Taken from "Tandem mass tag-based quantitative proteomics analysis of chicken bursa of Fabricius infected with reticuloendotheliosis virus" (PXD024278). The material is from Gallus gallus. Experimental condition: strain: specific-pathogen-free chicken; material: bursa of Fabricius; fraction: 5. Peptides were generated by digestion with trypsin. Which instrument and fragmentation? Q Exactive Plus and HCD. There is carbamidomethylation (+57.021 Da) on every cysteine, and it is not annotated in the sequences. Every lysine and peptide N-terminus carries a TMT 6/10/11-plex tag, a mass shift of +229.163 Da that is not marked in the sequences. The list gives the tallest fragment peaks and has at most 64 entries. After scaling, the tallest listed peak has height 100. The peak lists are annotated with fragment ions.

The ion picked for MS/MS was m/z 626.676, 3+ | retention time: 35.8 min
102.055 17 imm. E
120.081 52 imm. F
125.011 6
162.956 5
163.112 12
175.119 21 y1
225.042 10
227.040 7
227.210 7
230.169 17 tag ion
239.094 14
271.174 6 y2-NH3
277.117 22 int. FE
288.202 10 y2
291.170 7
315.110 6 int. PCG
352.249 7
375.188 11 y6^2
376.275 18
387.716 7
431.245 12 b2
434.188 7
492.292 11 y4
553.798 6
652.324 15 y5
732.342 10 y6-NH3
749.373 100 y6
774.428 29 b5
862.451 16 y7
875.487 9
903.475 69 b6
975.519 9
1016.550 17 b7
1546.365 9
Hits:
* NSPVFELLPCGFLR (confidence 99%)
Molecular formula: C84[13C]4H137N20[15N]O22S | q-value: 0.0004 | Protein: Aladin WD repeat nucleoporin (AAAS, A0A8V1A1E1) | Protein positions: 482-495 | Species: Gallus gallus | Precursor neutral mass: 1877.006 Da | Order not fixed by the main ion series: N1-S2, P3-F5, G11-F12